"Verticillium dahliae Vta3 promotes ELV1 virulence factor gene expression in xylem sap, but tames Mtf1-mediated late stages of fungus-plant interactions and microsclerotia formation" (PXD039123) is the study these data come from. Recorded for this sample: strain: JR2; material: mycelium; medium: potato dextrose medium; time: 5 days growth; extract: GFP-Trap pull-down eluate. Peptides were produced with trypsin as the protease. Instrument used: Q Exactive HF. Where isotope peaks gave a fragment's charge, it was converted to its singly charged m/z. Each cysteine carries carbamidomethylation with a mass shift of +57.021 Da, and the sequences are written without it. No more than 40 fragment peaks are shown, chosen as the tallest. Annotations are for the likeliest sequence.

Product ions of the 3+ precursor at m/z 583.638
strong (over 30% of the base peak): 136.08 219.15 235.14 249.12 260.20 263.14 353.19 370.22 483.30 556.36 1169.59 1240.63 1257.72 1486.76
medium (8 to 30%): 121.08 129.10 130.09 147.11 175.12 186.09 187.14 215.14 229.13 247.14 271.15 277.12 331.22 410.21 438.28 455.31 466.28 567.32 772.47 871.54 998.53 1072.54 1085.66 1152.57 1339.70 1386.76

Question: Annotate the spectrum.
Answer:
175.12 y1+
331.22 y2+
1072.54 y9+
1169.59 y10+
1240.63 y11+
1339.70 y12+
1486.76 y13+
263.14 b2+
410.21 b3+
1152.57 y10-NH3+
235.14 a2+
219.15 int. VF-CO
247.14 int. VF
136.08 Y immonium

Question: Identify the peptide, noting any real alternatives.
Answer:
* YVFVAPPSADELERR, probability 99%